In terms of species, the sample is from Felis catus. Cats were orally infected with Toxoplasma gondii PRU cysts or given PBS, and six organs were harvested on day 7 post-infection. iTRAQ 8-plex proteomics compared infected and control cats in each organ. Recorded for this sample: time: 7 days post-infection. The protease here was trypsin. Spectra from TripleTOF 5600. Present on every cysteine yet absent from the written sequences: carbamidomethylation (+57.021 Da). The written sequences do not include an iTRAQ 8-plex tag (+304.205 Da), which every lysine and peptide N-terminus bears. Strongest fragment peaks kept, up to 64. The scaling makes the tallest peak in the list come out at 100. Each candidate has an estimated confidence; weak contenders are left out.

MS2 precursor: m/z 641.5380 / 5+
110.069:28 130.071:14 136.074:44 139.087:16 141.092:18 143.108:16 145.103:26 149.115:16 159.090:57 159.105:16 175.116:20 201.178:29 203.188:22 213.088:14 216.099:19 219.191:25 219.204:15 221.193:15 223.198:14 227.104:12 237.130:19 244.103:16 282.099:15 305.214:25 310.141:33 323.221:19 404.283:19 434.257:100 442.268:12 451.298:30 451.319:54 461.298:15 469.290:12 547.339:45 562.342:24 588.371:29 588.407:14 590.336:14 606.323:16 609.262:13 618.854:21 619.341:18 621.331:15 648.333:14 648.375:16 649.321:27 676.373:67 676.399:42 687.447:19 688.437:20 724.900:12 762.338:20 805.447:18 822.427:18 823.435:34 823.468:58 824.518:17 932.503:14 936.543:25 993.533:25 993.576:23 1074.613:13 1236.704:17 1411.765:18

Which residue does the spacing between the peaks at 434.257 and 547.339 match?
The match is leucine or isoleucine (L/I): gap 113.082, residue mass 113.084.

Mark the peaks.
110.07 (H immonium) | 136.07 (Y immonium) | 159.09 (W immonium) | 213.09 (internal PD) | 216.10 (internal TGG) | 305.21 (intact tag) | 310.14 (internal PPD) | 434.26 (b1) | 451.32 (y1) | 469.29 (y5 2+) | 547.34 (b2) | 588.37 (y2) | 618.85 (y8 2+) | 621.33 (y15 3+) | 648.38 (a3) | 676.37 (b3) | 687.45 (y3) | 724.90 (y10 2+) | 805.45 (b4-H2O) | 823.44 (b4) | 824.52 (y4) | 936.54 (b5) | 1236.70 (y8)

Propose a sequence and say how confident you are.
ELEFLGWYTTGGPPDPSDIHVHK
Match confidence: 0.99

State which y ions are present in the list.
y1, y2, y3, y4, y5, y8, y10 and y15.

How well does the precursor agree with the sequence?
That is an error of -0.4 ppm, since the calculated m/z is 641.5383.

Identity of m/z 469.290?
It is y5 2+ at m/z 469.290: the last 5 residues (IHVHK), charge 2+.

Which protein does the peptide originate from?
COP9 signalosome complex subunit 6 (COPS6, A0ABI7W8N2), residues 134 to 156.